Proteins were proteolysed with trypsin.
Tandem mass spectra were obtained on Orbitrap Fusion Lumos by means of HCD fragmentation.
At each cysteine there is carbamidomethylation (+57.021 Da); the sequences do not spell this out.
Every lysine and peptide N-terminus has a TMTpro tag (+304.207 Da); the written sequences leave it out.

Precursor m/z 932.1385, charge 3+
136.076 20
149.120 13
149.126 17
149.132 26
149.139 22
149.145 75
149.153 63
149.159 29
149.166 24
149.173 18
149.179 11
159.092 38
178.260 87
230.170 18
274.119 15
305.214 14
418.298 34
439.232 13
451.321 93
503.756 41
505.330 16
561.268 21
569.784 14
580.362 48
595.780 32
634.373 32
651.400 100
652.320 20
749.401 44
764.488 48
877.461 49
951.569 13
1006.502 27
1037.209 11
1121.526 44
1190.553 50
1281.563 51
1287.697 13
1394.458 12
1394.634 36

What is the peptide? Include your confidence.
{"LSEDQEDCILYSSWLAEK": 0.90}

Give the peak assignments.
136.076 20 imm Y
149.120 13 unknown
149.126 17 unknown
149.132 26 unknown
149.139 22 unknown
149.145 75 unknown
149.153 63 unknown
149.159 29 unknown
149.166 24 unknown
149.173 18 unknown
149.179 11 unknown
159.092 38 imm W
178.260 87 unknown
230.170 18 unknown
274.119 15 internal SW
305.214 14 whole tag
418.298 34 b1
439.232 13 unknown
451.321 93 y1
503.756 41 unknown
505.330 16 b2
561.268 21 unknown
569.784 14 unknown
580.362 48 y2
595.780 32 unknown
634.373 32 b3
651.400 100 y3
652.320 20 unknown
749.401 44 b4
764.488 48 y4
877.461 49 b5
951.569 13 unknown
1006.502 27 b6
1037.209 11 unknown
1121.526 44 b7
1190.553 50 unknown
1281.563 51 b8
1287.697 13 y8
1394.458 12 unknown
1394.634 36 b9

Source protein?
Murinoglobulin-1 (Mug1, P28665), residues 627 to 644.

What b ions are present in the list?
b1, b2, b3, b4, b5, b6, b7, b8 and b9.

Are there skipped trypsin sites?
Missed cleavages: none.